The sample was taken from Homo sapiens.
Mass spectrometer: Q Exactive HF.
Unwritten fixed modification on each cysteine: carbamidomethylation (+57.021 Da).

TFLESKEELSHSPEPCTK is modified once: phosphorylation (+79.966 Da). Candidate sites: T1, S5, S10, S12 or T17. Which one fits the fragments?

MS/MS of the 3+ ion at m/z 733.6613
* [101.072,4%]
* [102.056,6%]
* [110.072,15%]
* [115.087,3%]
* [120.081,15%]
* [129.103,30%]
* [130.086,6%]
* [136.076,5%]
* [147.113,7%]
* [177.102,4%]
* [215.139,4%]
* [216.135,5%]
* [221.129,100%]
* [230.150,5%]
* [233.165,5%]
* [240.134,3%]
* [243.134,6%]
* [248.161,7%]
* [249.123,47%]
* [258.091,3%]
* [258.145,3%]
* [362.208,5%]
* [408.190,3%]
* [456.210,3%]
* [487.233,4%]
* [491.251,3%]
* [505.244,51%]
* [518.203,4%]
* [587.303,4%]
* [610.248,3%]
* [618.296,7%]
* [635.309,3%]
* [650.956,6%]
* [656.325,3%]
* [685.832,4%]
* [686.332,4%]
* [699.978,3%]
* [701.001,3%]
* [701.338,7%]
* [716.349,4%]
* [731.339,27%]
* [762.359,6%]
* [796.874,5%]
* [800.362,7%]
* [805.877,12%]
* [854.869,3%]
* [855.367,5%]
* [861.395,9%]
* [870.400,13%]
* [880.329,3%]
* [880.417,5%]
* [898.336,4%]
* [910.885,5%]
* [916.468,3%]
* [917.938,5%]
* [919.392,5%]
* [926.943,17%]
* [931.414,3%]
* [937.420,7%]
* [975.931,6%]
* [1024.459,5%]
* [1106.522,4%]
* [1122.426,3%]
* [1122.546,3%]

Modification site S12, peptide TFLESKEELSHS(ph)PEPCTK. Compatible with y8 2+ at 518.203 and y7 at 898.336: S12. Not compatible: S10. Putting the modification on S12 matches y2 at 248.161, y4 at 505.244 and y6 at 731.339; putting it on T17 does not. S12 fits y8 2+ at 518.203 and y9 at 1122.426; the alternative, S5, fails to.

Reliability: 99%
Ion assignments: 102.056 = immonium E | 110.072 = immonium H | 120.081 = immonium F | 129.103 = y1-H2O | 130.086 = y1-NH3 | 147.113 = y1 | 215.139 = int(LE-CO) | 216.135 = int(SK) | 221.129 = a2 | 230.150 = y2-H2O | 240.134 = int(KE-H2O) | 243.134 = int(LE) | 248.161 = y2 | 249.123 = b2 | 258.091 = int(PC) | 258.145 = int(KE) | 362.208 = b3 | 408.190 = y3 | 487.233 = y4-H2O | 491.251 = b4 | 505.244 = y4 | 518.203 = y8 2+ | 650.956 = y16 3+ | 685.832 = b12-H3PO4 2+ | 686.332 = b12-H3PO4 2+ M+1 | 699.978 = y17 3+ | 701.001 = precursor-H3PO4 3+ | 701.338 = precursor-H3PO4 3+ M+1 | 731.339 = y6 | 762.359 = y13-H3PO4 2+ | 800.362 = y7-H3PO4 | 805.877 = y14-H3PO4 2+ | 854.869 = y14 2+ | 855.367 = y14 2+ M+1 | 870.400 = y15-H3PO4 2+ | 880.329 = y7-H2O | 898.336 = y7 | 919.392 = y15 2+ | 926.943 = y16-H3PO4 2+ | 937.420 = y8-H3PO4 | 975.931 = y16 2+ | 1024.459 = y9-H3PO4 | 1122.426 = y9